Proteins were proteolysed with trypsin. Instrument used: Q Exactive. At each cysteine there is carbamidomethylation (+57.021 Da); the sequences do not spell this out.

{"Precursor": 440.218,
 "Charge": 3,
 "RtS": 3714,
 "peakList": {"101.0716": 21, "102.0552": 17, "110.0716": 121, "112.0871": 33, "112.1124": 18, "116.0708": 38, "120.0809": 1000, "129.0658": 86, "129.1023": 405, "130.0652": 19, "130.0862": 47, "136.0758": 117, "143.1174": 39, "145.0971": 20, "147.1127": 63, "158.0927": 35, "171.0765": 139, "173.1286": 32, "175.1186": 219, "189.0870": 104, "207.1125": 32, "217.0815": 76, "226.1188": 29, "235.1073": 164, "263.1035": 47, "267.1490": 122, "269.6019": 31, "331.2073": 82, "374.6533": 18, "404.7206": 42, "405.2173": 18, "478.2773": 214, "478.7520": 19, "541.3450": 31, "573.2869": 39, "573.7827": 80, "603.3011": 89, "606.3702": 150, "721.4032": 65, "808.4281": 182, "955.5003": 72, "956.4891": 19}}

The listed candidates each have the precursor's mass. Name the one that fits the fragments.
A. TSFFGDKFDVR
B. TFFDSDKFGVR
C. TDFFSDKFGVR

C, i.e. TDFFSDKFGVR.

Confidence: 99%
Identified fragments: 175.12 -> y1, 331.21 -> y3, 478.28 -> y4, 606.37 -> y5, 721.40 -> y6, 808.43 -> y7, 404.72 -> y7(2+), 955.50 -> y8, 217.08 -> b2, 158.09 -> y1-NH3, 189.09 -> a2, 207.11 -> int(FS-CO), 235.11 -> int(FS), 263.10 -> int(DF), 112.09 -> immonium R-NH3, 120.08 -> immonium F